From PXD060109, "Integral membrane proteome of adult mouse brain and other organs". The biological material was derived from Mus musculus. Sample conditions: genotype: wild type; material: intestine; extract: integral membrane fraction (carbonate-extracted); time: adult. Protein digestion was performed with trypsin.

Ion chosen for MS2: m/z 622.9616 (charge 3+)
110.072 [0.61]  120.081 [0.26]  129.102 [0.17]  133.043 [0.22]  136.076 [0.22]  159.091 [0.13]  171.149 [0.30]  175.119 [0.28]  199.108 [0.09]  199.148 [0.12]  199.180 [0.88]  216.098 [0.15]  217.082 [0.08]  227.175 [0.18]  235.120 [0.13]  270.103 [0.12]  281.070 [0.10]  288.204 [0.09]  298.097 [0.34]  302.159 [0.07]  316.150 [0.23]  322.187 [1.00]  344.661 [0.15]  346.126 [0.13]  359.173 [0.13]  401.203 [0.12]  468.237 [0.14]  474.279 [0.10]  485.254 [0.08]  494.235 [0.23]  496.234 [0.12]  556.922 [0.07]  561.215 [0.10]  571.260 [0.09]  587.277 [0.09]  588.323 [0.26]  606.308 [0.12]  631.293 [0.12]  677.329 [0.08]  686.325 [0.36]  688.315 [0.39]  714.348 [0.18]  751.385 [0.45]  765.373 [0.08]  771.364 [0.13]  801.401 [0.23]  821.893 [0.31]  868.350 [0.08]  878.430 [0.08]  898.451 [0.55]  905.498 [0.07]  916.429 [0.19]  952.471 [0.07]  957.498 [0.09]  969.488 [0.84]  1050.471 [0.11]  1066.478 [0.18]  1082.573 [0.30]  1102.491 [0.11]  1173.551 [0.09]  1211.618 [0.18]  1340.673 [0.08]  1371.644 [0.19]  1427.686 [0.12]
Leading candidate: VVC(cam)HPTAWDLGHGDFR
Probability correct: 99%
Other contenders: none
Calculated mass: 1865.8631 Da | Share of listed intensity explained: 49% | Cleavages seen: 11 of 15 | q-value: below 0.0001 | Protein match: Angiotensin-converting enzyme 2 (Ace2, Q8R0I0) | Measured neutral mass: 1865.863 Da | Residues the ladder does not order: V1-C3, P5-T6, G13-D14
Marked peaks: imm H 110.07 | imm F 120.08 | imm C(cam) 133.04 | imm W 159.09 | a2 171.15 | y1 175.12 | int(PT) 199.11 | int(HP) 235.12 | int(C(cam)H-CO) 270.10 | int(C(cam)H) 298.10 | y5++ 316.15 | y2 322.19 | y6++ 344.66 | b3 359.17 | y7++ 401.20 | a4 468.24 | y4 494.24 | b4 496.23 | y10++ 587.28 | y5 631.29 | y12++ 686.33 | y6 688.32 | b7 765.37 | y7 801.40 | y8 916.43 | b9 1066.48 | y10 1173.55 | y12 1371.64
Likely interfering peptide: LITNSEEIAFYNGNKR/3 at m/z 623.65, with b2 227.18 | y4 474.28 | y5 588.32 | y6 751.39 | y7 898.45 | y8 969.49 | y9 1082.57 | y10 1211.62 | y12 1427.69